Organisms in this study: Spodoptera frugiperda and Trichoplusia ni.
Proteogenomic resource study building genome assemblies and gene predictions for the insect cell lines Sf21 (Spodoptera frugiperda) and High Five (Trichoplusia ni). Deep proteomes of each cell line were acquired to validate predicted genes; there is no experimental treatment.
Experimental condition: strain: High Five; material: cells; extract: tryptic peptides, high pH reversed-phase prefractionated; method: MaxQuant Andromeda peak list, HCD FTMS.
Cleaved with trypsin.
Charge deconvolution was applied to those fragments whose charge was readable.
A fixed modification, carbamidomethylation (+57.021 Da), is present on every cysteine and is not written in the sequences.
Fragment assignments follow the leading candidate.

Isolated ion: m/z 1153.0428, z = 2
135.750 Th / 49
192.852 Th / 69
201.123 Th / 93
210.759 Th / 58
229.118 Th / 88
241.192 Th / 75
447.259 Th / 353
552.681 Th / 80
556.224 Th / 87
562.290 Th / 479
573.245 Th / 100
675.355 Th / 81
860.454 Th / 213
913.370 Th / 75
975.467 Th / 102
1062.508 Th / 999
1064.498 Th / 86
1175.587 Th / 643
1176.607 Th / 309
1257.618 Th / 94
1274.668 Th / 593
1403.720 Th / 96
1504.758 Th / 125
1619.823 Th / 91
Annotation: y(4) = 447.26, y(5) = 562.29, y(6) = 675.36, y(8) = 860.45, y(9) = 975.47, y(10) = 1062.51, y(11) = 1175.59, y(12) = 1274.67, y(13) = 1403.72, y(14) = 1504.76, b(2) = 229.12, b(5) = 573.25, y(12)-NH3 = 1257.62, b(5)-NH3 = 556.22, a(2) = 201.12
Call: DLTNENNTEVLSDNAIDSNVK, near certain, 99%
Modifications: none
Chemical formula: C93H153N27O41
Intensity explained: 82%
Backbone bonds with an ion: 12 of 20
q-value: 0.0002
Residues whose order the peaks leave open: D1-L2, T3-E5, N14-A15, S18-K21